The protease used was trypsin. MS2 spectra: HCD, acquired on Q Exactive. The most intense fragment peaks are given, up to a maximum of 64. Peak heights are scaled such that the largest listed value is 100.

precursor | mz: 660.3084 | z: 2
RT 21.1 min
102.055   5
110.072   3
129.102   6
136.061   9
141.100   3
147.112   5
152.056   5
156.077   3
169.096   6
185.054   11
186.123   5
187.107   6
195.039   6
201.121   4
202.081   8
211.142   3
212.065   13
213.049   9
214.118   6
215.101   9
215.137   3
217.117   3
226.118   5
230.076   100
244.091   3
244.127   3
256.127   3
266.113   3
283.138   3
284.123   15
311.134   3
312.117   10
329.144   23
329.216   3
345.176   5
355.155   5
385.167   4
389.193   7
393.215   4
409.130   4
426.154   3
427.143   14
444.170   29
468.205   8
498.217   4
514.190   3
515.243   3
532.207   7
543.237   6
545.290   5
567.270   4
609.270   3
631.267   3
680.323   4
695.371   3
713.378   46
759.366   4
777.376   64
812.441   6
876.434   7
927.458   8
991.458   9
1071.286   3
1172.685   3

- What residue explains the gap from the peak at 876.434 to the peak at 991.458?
  gap=115.024; residue=aspartate (D); residue mass=115.027

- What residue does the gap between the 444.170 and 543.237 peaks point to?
  With a residue mass of 99.068, valine (V) matches the gap of 99.067.

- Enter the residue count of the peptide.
  A total of 12 residues.

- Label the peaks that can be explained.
  230.076: b2 | 444.170: b4 | 329.144: b3 | 427.143: b4-NH3 | 212.065: b2-H2O | 312.117: b3-NH3 | 215.101: internal VD | 213.049: b2-NH3 | 991.458: y9 | 202.081: a2 | 876.434: y8 | 169.096: internal PA | 214.118: internal NV | 187.107: internal VD-CO | 129.102: y1-H2O | 543.237: b5 | 147.112: y1 | 186.123: internal NV-CO | 102.055: E immonium | 311.134: b3-H2O | 609.270: y5 | 426.154: b4-H2O | 141.100: internal PA-CO | 515.243: a5

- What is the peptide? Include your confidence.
  DNVDVPACEMVK, strong, 90%

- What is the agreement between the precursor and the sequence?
  The theoretical m/z is 660.3021, which gives an error of +9.5 ppm.

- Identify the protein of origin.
  5-methyltetrahydropteroyltriglutamate--homocysteine S-methyltransferase (DASC09_046730, A0AAV5QT74, Saccharomycopsis crataegensis), residues 105 to 116.

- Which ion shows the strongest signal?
  Peak at m/z 230.076, assigned b2: the first 2 residues (DN), charge 1+.